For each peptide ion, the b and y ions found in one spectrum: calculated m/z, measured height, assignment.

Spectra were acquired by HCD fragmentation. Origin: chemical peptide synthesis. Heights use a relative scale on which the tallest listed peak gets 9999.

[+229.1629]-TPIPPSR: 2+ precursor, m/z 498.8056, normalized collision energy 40
```text
666.393 (9999) <y6>
541.355 (9447) <b3>
175.119 (9120) <y1>
456.257 (8349) <y4>
331.218 (7582) <b1>
359.204 (1318) <y3>
428.271 (659) <b2>
569.341 (549) <y5>
228.632 (330) <y4 2+>
262.151 (330) <y2>
638.407 (220) <b4>
```

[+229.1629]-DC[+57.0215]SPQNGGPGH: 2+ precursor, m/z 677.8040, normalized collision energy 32
```text
156.077 (9999) <y1>
310.151 (7597) <y3>
1045.457 (5000) <b8>
424.194 (3401) <y5>
817.371 (3100) <b5>
1199.531 (3000) <b10>
367.172 (2900) <y4>
592.260 (2800) <b3>
988.436 (2500) <b7>
345.197 (2099) <b1>
931.414 (1899) <b6>
538.237 (1500) <y6>
763.348 (1000) <y8>
505.228 (500) <b2>
1010.411 (400) <y10>
```

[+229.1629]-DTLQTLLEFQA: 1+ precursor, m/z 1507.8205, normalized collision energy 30
```text
901.519 (9999) <b6>
1143.646 (8100) <b8>
1014.603 (7900) <b7>
788.435 (7499) <b5>
687.387 (6899) <b4>
559.329 (3899) <b3>
345.197 (2300) <b1>
1290.714 (2099) <b9>
446.245 (1899) <b2>
1418.773 (600) <b10>
365.182 (300) <y3>
218.114 (100) <y2>
607.309 (100) <y5>
821.440 (100) <y7>
```